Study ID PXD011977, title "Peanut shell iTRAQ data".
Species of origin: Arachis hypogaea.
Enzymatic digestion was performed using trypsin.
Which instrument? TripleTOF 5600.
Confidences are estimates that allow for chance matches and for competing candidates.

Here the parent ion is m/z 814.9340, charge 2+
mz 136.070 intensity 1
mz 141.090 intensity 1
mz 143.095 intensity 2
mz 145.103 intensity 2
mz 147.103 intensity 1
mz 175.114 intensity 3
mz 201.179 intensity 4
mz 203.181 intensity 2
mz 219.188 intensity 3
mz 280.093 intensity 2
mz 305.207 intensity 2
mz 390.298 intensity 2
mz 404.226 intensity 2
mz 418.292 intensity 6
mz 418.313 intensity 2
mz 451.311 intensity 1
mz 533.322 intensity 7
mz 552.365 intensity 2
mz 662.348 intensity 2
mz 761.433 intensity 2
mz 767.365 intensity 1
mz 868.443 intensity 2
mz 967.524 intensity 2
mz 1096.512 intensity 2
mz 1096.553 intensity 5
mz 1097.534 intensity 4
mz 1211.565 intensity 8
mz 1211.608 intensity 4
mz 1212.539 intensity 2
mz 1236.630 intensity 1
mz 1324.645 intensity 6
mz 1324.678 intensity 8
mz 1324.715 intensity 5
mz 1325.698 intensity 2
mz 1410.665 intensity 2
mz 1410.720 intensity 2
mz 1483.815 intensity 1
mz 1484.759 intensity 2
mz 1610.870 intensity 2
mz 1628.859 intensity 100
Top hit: (+304.21)-IDEVTFSETQR (90%)
Mods: an iTRAQ 8-plex tag on the N-terminus
Precursor mass error: +10.7 ppm
Explained intensity: 14%
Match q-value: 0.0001
Observed mass: 1627.853 Da
Stretches of unproven order: E3-V4, F6-E8, T9-R11
Matched peaks: y10 1211.565, b2 533.322, b1 418.292, y3 404.226, a1 390.298, y9 1096.512, b4 761.433, y6 767.365